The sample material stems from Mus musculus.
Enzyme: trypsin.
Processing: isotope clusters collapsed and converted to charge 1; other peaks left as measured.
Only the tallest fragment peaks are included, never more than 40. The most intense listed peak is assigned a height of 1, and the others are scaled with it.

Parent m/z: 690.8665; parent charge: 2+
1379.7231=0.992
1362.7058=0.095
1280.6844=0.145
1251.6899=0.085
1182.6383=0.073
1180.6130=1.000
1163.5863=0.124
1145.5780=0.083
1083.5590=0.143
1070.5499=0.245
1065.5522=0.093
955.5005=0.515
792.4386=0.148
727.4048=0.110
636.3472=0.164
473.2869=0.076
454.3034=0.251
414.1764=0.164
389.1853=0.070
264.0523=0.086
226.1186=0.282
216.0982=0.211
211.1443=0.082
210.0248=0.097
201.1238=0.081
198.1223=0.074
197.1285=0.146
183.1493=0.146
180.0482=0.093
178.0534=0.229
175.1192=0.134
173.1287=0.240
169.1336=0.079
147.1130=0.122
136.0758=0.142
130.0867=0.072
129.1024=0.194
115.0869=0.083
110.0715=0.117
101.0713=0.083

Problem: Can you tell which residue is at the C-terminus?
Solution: Arginine, R.

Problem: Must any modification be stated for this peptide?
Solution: Yes, modified as follows: formylation on K6.

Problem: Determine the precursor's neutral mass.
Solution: 1379.718 Da. Working: subtract the proton mass 1.00728 from the m/z, then multiply by 2.

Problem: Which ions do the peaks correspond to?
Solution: 1180.6130 is y10 | 955.5005 is y8 | 173.1287 is a2 | 636.3472 is y6 | 792.4386 is y7 | 1083.5590 is y9 | 136.0758 is immonium Y | 175.1192 is y1 | 1163.5863 is y10-NH3 | 101.0713 is immonium Q | 201.1238 is b2 | 473.2869 is y5 | 389.1853 is internal-PQY

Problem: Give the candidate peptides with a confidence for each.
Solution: TVPQYK(fo)YAAGVR (prob. 90%)

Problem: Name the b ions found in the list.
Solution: b2.

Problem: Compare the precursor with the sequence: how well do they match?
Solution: Since the calculated m/z is 690.8672, the error works out to -0.9 ppm.

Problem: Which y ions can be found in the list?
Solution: y1, y5, y6, y7, y8, y9 and y10.

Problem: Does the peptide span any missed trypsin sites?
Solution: No site was missed.